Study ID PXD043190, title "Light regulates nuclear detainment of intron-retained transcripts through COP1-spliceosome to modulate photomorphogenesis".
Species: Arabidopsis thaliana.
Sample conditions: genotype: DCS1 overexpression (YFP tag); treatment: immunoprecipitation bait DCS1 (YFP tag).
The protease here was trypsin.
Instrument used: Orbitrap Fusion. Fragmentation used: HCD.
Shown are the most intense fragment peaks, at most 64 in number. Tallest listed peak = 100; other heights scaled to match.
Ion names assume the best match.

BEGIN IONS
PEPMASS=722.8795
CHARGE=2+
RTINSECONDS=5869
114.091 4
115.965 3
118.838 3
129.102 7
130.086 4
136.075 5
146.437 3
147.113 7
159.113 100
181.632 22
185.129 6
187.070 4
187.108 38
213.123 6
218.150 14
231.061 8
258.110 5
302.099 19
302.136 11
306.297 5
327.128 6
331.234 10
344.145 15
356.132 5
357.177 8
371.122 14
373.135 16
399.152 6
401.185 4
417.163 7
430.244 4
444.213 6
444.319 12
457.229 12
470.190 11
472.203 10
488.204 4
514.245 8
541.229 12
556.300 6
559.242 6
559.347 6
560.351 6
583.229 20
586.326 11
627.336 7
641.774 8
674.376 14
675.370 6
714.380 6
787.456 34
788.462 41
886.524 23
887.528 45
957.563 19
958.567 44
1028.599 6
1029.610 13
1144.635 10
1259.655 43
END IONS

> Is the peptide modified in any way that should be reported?
No, there is none to report.

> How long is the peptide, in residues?
It contains 14 residues.

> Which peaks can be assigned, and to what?
y1 +K 147.113, y2 +A 218.150, y3 +I 331.234, y4 +L 444.319, y5 +D 559.347, y6 +D 674.376, y7 +I 787.456, y8 +V 886.524, y9 +A 957.563, y10 +A 1028.599, b2 +SV 187.108, b3 +D 302.136, b4 +D 417.163, b5 +A 488.204, b6 +A 559.242, y1-H2O 129.102, y1-NH3 130.086, b4-H2O 399.152, b5-H2O 470.190, b6-H2O 541.229, a2 159.113, internal-IA 185.129, internal-DA 187.070, internal-DD 231.061, internal-DAA 258.110, internal-DDA 302.099, internal-IDD 344.145, internal-DAAV 357.177, internal-DDAA 373.135, internal-IDDL 457.229

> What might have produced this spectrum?
SVDDAAVIDDLIAK (0.99)